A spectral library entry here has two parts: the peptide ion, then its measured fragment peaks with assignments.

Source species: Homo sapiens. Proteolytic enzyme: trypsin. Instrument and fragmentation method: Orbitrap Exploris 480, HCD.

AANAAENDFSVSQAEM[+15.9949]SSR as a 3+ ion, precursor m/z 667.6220
577.315, 100.0
120.080, 57.4 immonium F
1026.478, 55.3
761.349, 52.8
1056.571, 50.9
283.142, 48.0
173.127, 41.6
1034.462, 32.0
147.112, 30.0
136.075, 29.7
947.426, 29.7
897.437, 28.8
201.122, 28.2
696.295, 27.8 y6
1135.506, 27.7
911.381, 27.1 y8
129.101, 25.5
847.382, 24.3 y8-64
528.788, 23.8
571.342, 23.2
768.395, 22.4
595.274, 21.6
311.136, 21.4 b4-17
660.302, 20.5
175.118, 20.4 y1
625.255, 19.3 y5
632.296, 17.7 y6-64
257.122, 17.0 b3
280.128, 16.6
699.431, 16.6
532.271, 15.7
130.085, 15.6
432.221, 15.0
1189.556, 14.8
246.180, 14.4
908.448, 13.9
583.288, 13.7
143.081, 13.6 b2
159.091, 12.5
455.189, 12.5
377.182, 12.2
496.216, 12.2 y4
513.743, 12.2
431.235, 12.1
828.480, 11.6
216.097, 11.5
561.261, 11.5 y5-64
824.350, 10.6 y7
417.244, 10.2
991.439, 10.2
1007.513, 10.1
959.524, 10.1
1008.480, 9.7
760.347, 9.6 y7-64
504.738, 9.5
328.158, 9.4 b4
302.169, 9.4
1090.506, 9.2
371.193, 9.1
349.184, 8.7 y3
115.086, 8.4 a2
757.310, 8.2 b8
1097.478, 8.0 y10
490.266, 7.7
Confidence in the match: 99%

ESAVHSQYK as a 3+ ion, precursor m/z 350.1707
129.101, 100.0 y1-18
110.071, 74.0 immonium H
147.112, 55.5 y1
141.065, 51.8
124.039, 49.6
331.664, 45.7 y5^2
130.085, 44.4 y1-17
381.225, 37.5
126.054, 32.1
513.348, 31.4
284.170, 30.1
205.063, 29.7
525.262, 26.9 y4
235.117, 26.5
627.392, 24.0
244.164, 23.5
494.306, 22.2
188.036, 22.1
171.076, 20.9
136.075, 20.4 immonium Y
187.107, 19.5
638.360, 19.1
662.321, 18.2 y5
175.118, 17.9
143.117, 17.4
317.686, 16.9
266.159, 16.8
113.070, 14.9
186.086, 14.3
476.287, 13.2
573.359, 13.1
400.263, 11.9
187.142, 11.6
251.149, 11.3
131.080, 11.3
272.169, 11.0
120.080, 10.9
226.153, 10.8
610.373, 10.2
166.060, 10.1
310.175, 9.7 y2
169.060, 9.5
156.076, 9.5
342.717, 9.4
484.284, 9.2
438.242, 8.9
416.716, 8.8 y7^2
237.133, 8.6
159.076, 8.6
216.096, 8.5
223.154, 8.2
289.174, 8.2
348.201, 7.8
242.646, 7.6
308.682, 7.4
285.143, 7.4
363.212, 7.2
199.070, 7.1 b2-18
322.659, 7.1 y5-18^2
570.332, 6.7
308.170, 6.6 internal AVH
460.227, 6.6 y8^2
225.097, 6.6
343.207, 6.6
Confidence in the match: 99%

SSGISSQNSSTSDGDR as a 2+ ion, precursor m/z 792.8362
1240.496, 100.0 y12
938.376, 53.0 y9
1153.464, 51.0 y11
214.081, 46.5 b3-18
347.165, 45.5 y3
232.091, 44.5 b3
824.331, 37.5 y8
317.180, 35.3 a4
143.117, 31.2 internal GI-28
737.302, 26.8 y7
1066.431, 24.8 y10
175.118, 24.0 y1
650.272, 17.9 y6
1223.474, 16.9 y12-17
345.174, 15.7 b4
1049.406, 15.3 y10-17
549.224, 12.5 y5
1222.491, 10.8 y12-18
258.143, 10.7 internal SGI
157.060, 9.9 b2-18
175.070, 9.2 b2
462.193, 7.8 y4
299.170, 7.2
171.112, 7.2 internal GI
921.361, 7.0
327.164, 6.8 b4-18
1136.444, 6.7 y11-17
432.208, 5.6 b5
806.324, 5.3 y8-18
1048.434, 5.3
216.097, 5.1 internal SQ
147.076, 5.1 a2
1204.482, 4.9
129.065, 4.9
240.133, 4.9 internal SGI-18
1135.449, 4.8 y11-18
301.114, 4.8
201.122, 4.5 internal IS
319.124, 4.3
404.215, 4.2 a5
1155.453, 4.2
1410.601, 4.0 y14
414.197, 3.8 b5-18
1118.430, 3.8
370.135, 3.5
136.075, 3.4
309.155, 3.4
524.715, 3.3 y10-18^2
249.160, 3.2
396.187, 3.1
417.167, 3.0 internal SSQN
1137.427, 3.0
784.334, 2.8
920.373, 2.8 y9-18
1031.414, 2.6
281.162, 2.6
783.840, 2.6
647.288, 2.6
766.809, 2.5
170.735, 2.5
388.143, 2.5
387.185, 2.5
470.258, 2.5
549.315, 2.4
Confidence in the match: 99%

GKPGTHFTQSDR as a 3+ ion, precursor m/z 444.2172
129.101, 100.0
260.195, 39.4
147.112, 35.6
175.118, 28.8 y1
110.070, 26.8 immonium H
351.175, 26.7
688.344, 24.3
185.127, 20.2
200.102, 17.7
130.086, 17.3
422.589, 16.3
573.267, 14.7 y10^2
606.281, 13.1 y5
159.112, 12.7
753.346, 12.3 y6
183.075, 10.4
157.133, 10.3
288.201, 9.9
441.193, 9.7
701.340, 9.0
248.159, 8.6
155.080, 7.9
120.080, 7.5 immonium F
412.738, 7.0
518.310, 6.8
298.097, 6.6
242.185, 6.6
604.292, 6.6
136.075, 6.4
522.225, 6.4
227.103, 6.3
186.123, 5.9 b2
159.076, 5.9
602.282, 5.6
246.155, 5.0
489.240, 4.9
298.212, 4.8
363.185, 4.7 b7^2
387.682, 4.7
331.196, 4.7
127.086, 4.6
593.767, 4.6
240.134, 4.5
659.327, 4.4
394.909, 4.4
112.086, 4.3 immonium R-17
158.092, 4.2 y1-17
199.107, 4.2
524.743, 4.2 y9^2
218.149, 4.0
169.096, 4.0 b2-17
156.076, 4.0
115.086, 3.9
677.302, 3.9
203.101, 3.9
234.142, 3.7
344.674, 3.7
754.361, 3.7
185.092, 3.6
397.166, 3.6
166.049, 3.6
890.406, 3.5 y7
130.049, 3.4
586.316, 3.4
Confidence in the match: 99%

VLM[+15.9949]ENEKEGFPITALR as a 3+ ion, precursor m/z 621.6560
670.420, 100.0 y6
120.080, 69.8 immonium F
185.164, 54.6 a2
129.102, 53.4
460.285, 49.0 y4
173.127, 38.8
175.118, 31.9 y1
147.112, 28.2
136.075, 27.7
335.714, 27.7 y6^2
1003.549, 27.1 y9
874.516, 26.4 y8
183.148, 22.3 internal PI-28
573.370, 22.1 y5
110.071, 21.3
213.159, 18.4 b2
130.086, 17.2
825.908, 16.1 y14^2
201.122, 13.9
187.143, 13.5 internal IT-28
1141.517, 13.4
793.906, 12.1 y14-64^2
475.194, 12.1
910.389, 10.6
180.100, 9.8
782.335, 9.5
240.133, 9.0
199.179, 9.0
159.111, 8.9
185.092, 8.9
359.238, 8.3 y3
851.441, 7.5
143.117, 7.4
760.391, 7.2
1131.648, 7.1 y10
177.102, 7.1
211.143, 7.0 internal PI
833.412, 6.8
752.391, 6.8 y13^2
306.127, 6.8
712.343, 6.7
277.084, 6.5 internal M[+15.9949]E
1046.480, 6.3 b9
882.950, 6.2
145.097, 6.0 internal TA-28
261.124, 6.0 internal LM[+15.9949]
187.107, 5.9
129.065, 5.9
834.342, 5.9
215.139, 5.8 internal IT
850.440, 5.7
169.133, 5.4
159.092, 5.4
157.133, 5.3
158.092, 5.2 y1-17
130.065, 5.2
173.091, 5.1 internal TA
434.232, 5.1
244.092, 5.0 internal EN
197.128, 5.0 internal IT-18
159.076, 5.0
288.202, 4.9 y2
249.158, 4.8
199.071, 4.6
Confidence in the match: 99%